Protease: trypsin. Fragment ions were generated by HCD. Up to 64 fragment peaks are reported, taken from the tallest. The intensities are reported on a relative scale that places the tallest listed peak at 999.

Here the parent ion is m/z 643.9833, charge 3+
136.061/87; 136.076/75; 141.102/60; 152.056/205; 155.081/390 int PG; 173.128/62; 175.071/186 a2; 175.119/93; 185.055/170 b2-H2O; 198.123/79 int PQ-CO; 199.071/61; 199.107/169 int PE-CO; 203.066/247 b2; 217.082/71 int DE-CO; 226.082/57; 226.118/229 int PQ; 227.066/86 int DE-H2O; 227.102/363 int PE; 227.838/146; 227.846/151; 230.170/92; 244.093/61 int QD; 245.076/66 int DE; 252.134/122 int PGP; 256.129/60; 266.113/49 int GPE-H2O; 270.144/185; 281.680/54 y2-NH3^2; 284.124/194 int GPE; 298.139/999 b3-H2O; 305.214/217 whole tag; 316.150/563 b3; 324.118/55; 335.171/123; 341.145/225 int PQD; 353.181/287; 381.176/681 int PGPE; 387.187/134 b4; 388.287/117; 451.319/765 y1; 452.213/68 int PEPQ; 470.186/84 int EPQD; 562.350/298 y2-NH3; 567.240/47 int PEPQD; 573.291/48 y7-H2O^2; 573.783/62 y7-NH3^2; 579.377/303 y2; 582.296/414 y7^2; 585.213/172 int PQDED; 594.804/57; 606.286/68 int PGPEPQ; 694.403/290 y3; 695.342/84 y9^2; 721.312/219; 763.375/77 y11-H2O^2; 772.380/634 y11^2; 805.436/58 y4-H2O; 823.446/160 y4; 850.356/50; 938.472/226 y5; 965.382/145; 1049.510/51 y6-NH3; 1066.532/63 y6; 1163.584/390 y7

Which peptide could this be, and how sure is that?
DSLAPGPEPQDEDQK(tmtpro) (confident)

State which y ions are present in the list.
y1, y2, y3, y4, y5, y6, y7, y9 and y11.

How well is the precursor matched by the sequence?
Referenced to the computed m/z of 643.9835, the error is -0.4 ppm.

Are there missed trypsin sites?
None were missed.